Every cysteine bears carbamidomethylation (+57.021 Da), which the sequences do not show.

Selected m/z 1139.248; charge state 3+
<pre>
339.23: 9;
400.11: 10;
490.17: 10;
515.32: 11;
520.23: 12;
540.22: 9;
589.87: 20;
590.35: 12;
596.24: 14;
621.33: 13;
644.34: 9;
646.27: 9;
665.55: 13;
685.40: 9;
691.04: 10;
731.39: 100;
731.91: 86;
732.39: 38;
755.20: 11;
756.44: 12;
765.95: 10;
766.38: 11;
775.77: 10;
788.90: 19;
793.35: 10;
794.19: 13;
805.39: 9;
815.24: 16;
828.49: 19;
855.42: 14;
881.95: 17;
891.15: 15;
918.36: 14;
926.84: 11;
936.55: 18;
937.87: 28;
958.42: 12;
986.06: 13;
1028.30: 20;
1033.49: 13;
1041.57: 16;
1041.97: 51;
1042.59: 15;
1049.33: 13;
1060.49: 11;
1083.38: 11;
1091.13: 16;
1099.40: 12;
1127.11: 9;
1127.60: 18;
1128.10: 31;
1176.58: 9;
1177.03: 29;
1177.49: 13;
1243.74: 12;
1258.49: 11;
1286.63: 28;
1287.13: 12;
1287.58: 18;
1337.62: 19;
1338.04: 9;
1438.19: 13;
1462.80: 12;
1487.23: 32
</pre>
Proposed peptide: GSNWPSNTGYVGNPGGFFN(deam)GLLPPRPSVIGVTR
Confidence: 0.35
Precursor neutral mass: 3414.722 Da
What each peak is: 589.87 = y11++, 644.34 = y6, 731.39 = y7, 731.91 = y14++, 828.49 = y8, 1041.97 = y20++, 1127.60 = y22++, 1177.03 = y23++, 1258.49 = y24++, 1286.63 = y25++, 1337.62 = y26++, 1438.19 = y28++

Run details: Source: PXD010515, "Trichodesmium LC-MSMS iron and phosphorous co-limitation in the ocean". Material from Trichodesmium erythraeum IMS101 was analysed. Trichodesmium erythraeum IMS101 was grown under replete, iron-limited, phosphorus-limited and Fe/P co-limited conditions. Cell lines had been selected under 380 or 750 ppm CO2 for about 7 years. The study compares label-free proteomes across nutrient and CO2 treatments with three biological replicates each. Experimental condition: strain: IMS101. The proteins underwent trypsin digestion. Spectra were acquired on Orbitrap Fusion. Fragments were measured at unit resolution, so match them within 0.5 m/z.